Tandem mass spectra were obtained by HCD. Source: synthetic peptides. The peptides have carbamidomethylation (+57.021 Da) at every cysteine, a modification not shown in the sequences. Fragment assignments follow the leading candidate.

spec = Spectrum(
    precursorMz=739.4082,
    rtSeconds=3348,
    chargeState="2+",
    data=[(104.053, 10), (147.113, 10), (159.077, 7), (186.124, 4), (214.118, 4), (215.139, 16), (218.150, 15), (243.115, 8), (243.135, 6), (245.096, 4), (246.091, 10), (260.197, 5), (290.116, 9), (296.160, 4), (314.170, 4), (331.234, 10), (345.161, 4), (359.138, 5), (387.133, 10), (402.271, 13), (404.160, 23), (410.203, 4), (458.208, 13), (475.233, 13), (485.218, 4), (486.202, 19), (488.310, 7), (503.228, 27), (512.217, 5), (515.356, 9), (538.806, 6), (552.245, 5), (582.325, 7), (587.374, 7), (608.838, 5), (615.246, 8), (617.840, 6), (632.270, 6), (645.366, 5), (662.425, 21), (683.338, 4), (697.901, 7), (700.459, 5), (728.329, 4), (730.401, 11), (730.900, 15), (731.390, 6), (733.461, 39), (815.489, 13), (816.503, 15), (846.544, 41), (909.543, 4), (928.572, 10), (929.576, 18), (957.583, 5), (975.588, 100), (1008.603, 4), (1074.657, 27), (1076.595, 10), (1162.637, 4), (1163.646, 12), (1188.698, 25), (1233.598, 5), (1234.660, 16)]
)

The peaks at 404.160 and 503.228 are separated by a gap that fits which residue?
With a residue mass of 99.068, valine (V) matches the gap of 99.068.

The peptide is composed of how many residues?
A total of 14 residues.

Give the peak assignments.
y1 at 147.11, y2 at 218.15, y3 at 331.23, y4 at 402.27, y5 at 515.36, y6 at 662.43, y7 at 733.46, y8 at 846.54, y9 at 975.59, y10 at 1074.66, y11 at 1188.70, b2 at 159.08, b3 at 290.12, b4 at 404.16, b5 at 503.23, b6 at 632.27, y9-H2O at 957.58, b4-NH3 at 387.13, b5-H2O at 485.22, b5-NH3 at 486.20, b6-NH3 at 615.25, b7-NH3 at 728.33, a5 at 475.23, p-H2O^2 at 730.40, p-NH3^2 at 730.90, NV-CO internal at 186.12, NV internal at 214.12, EL-CO internal at 215.14, EL internal at 243.14, MN internal at 246.09, ELA-H2O internal at 296.16, ELA internal at 314.17, MNV internal at 345.16, imm M at 104.05

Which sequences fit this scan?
{"TGMNVELAFLAIAK": "confident"}

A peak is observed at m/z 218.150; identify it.
The peak at m/z 218.150 is y2: the last 2 residues (AK), charge 1+.

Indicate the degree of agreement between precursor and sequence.
Theoretical m/z = 739.4078, thus error = +0.5 ppm.

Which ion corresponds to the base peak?
You are looking at y9 at m/z 975.588, which corresponds to the last 9 residues (ELAFLAIAK), charge 1+.

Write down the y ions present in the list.
y1, y2, y3, y4, y5, y6, y7, y8, y9, y10 and y11.